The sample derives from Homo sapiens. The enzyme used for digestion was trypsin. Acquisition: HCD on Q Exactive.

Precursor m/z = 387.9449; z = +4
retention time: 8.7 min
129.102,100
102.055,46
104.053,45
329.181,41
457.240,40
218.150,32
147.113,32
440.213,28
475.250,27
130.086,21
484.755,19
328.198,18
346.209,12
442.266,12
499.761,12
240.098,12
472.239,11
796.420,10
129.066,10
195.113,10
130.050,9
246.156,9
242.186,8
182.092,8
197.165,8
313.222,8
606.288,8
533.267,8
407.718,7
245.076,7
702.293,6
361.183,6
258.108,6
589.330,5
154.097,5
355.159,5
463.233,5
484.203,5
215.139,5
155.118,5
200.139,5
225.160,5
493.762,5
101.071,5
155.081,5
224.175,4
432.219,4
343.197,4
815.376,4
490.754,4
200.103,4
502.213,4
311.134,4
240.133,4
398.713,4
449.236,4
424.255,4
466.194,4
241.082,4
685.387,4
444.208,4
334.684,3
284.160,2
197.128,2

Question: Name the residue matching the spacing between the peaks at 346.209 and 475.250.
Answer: The distance between the peaks is 129.041, which fits the residue mass of glutamate (E), 129.043.

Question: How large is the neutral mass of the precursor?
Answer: 1547.750 Da. Working: subtract the proton mass 1.00728 from the m/z, then multiply by 4.

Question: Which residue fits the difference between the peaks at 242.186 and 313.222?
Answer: Difference 71.036, in line with alanine (A) (residue mass 71.037).

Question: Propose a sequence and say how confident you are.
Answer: KLAEKDEEMEQAK (confidence 0.99)

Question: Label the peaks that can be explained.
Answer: y(1) +K = 147.113, y(2) +A = 218.150, y(3) +Q = 346.209, y(4) +E = 475.250, y(5) +M = 606.288, b(2) +KL = 242.186, b(3) +A = 313.222, b(4) +E = 442.266, b(6) +KD = 685.387, b(6)++ = 343.197, b(7)++ +E = 407.718, b(8)++ +E = 472.239, y(1)-H2O = 129.102, y(1)-NH3 = 130.086, y(2)-H2O = 200.139, y(3)-H2O = 328.198, y(3)-NH3 = 329.181, y(4)-H2O = 457.240, b(2)-H2O = 224.175, b(2)-NH3 = 225.160, b(4)-H2O = 424.255, b(6)-NH3++ = 334.684, b(7)-H2O = 796.420, b(7)-H2O++ = 398.713, b(8)-H2O++ = 463.233, int(QA) = 200.103, int(EQ-H2O) = 240.098, int(DE) = 245.076, int(EQ) = 258.108, int(AEKD) = 444.208, int(EKDE) = 502.213, Imm-Q = 101.071, Imm-E = 102.055, Imm-M = 104.053

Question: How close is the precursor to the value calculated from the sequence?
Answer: Using the theoretical m/z of 387.9448, one obtains an error of +0.2 ppm.

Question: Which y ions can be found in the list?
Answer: y1, y2, y3, y4 and y5.

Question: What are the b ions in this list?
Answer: b2, b3, b4, b6, b7 and b8.

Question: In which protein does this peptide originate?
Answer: Myosin-6 (MYH6, P13533), residues 1577 to 1589 (other genes whose proteins hold it: 1).